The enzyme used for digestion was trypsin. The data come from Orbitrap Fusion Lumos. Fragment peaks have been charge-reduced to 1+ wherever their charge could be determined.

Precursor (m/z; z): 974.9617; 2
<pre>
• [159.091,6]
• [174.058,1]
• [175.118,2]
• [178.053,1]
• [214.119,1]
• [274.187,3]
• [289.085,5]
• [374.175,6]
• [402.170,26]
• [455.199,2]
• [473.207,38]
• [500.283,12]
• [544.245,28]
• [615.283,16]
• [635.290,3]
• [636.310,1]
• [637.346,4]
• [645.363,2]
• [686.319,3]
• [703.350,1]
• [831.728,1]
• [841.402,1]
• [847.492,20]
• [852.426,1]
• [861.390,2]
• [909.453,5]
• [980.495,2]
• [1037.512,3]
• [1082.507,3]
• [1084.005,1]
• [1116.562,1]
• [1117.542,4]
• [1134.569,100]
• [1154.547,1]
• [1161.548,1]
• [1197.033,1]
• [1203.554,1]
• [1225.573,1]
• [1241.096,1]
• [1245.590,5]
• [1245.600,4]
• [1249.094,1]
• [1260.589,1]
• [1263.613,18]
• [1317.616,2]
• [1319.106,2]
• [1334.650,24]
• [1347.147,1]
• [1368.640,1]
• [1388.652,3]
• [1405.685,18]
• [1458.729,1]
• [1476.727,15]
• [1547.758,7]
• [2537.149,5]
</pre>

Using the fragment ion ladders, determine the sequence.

Precursor m/z = 974.9617, charge = 2+, neutral mass = 1947.909 Da.

We read the y series from the C-terminus, starting from water plus a proton (19.018):
y1 175.118: +156.100 = R
y2 274.187: +99.069 = V
y4 500.283: +226.096 = a gap that could be E + P
y5 637.346: +137.063 = H
y7 852.426: +215.080 = a gap that could be N + T, or Q + S
y8 909.453: +57.027 = G
y9 980.495: +71.042 = A
y10 1037.512: +57.017 = G
y11 1134.569: +97.057 = P
y12 1263.613: +129.044 = E
y13 1334.650: +71.037 = A
y14 1405.685: +71.035 = A
y15 1476.727: +71.042 = A
y16 1547.758: +71.031 = A
Interval from the last y ion to the full peptide (MH+): 401.16 = an unassigned stretch

We read the b series from the N-terminus, starting from a proton (1.007):
b1 174.058: +173.051 = M with the terminal +42.01
b2 289.085: +115.027 = D
b3 402.170: +113.085 = L/I
b4 473.207: +71.037 = A
b5 544.245: +71.038 = A
b6 615.283: +71.038 = A
b7 686.319: +71.036 = A

Together the steps give [+42.0106]-MDLAAAAEPGAG[gap 215.080]H[gap 226.096]VR, with each open stretch written as its mass. Leu and Ile weigh the same, so both are written L.

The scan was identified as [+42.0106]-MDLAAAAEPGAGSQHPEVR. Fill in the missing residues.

Gap 215.080 -> SQ (215.091)
Gap 226.096 -> PE (226.095)
The whole peptide comes to 1947.911 Da, against 1947.909 measured.

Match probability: 99%
Peak identities:
m/z 174.058: b(1)
m/z 175.118: y(1)
m/z 214.119: internal AAA
m/z 274.187: y(2)
m/z 289.085: b(2)
m/z 374.175: a(3)
m/z 402.170: b(3)
m/z 455.199: b(4)-H2O
m/z 473.207: b(4)
m/z 500.283: y(4)
m/z 544.245: b(5)
m/z 615.283: b(6)
m/z 637.346: y(5)
m/z 686.319: b(7)
m/z 703.350: y(14)(2+)
m/z 852.426: y(7)
m/z 909.453: y(8)
m/z 980.495: y(9)
m/z 1037.512: y(10)
m/z 1116.562: y(11)-H2O
m/z 1117.542: y(11)-NH3
m/z 1134.569: y(11)
m/z 1245.600: y(12)-H2O
m/z 1263.613: y(12)
m/z 1317.616: y(13)-NH3
m/z 1334.650: y(13)
m/z 1388.652: y(14)-NH3
m/z 1405.685: y(14)
m/z 1458.729: y(15)-H2O
m/z 1476.727: y(15)
m/z 1547.758: y(16)